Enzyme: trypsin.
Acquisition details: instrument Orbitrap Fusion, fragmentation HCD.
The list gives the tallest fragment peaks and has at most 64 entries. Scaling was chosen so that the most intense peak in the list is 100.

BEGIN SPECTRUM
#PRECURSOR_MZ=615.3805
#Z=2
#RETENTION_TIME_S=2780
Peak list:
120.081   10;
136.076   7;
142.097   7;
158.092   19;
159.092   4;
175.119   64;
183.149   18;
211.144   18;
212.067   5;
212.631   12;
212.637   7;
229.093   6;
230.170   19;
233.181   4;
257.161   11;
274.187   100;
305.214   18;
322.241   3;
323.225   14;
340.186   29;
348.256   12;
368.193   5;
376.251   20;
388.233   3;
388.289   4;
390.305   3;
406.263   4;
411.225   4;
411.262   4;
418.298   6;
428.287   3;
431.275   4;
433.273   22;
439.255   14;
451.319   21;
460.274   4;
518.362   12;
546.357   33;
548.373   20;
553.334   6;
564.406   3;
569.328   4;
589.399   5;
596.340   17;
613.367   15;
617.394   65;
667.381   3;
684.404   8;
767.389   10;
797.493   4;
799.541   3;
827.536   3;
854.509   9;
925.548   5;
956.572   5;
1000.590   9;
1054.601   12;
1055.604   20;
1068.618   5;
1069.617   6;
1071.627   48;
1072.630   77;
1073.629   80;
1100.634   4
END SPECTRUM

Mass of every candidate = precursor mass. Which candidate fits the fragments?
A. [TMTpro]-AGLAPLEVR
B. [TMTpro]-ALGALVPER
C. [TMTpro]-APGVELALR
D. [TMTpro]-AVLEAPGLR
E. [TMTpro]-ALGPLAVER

Answer: A
b and y ions matched: 12 for A, 7 for B, 3 for C, 4 for D and 6 for E.

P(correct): 99%
Assignments:
158.092,y1-NH3
175.119,y1
183.149,int(PL-CO)
211.144,int(PL)
257.161,y2-NH3
274.187,y2
305.214,cleaved tag
340.186,int(PLE)
348.256,a1
376.251,b1
411.225,int(APLE)
433.273,b2
439.255,int(PLEV)
518.362,a3
546.357,b3
589.399,a4
596.340,y5-NH3
613.367,y5
617.394,b4
667.381,y6-NH3
684.404,y6
797.493,y7
799.541,a6
827.536,b6
854.509,y8
956.572,b7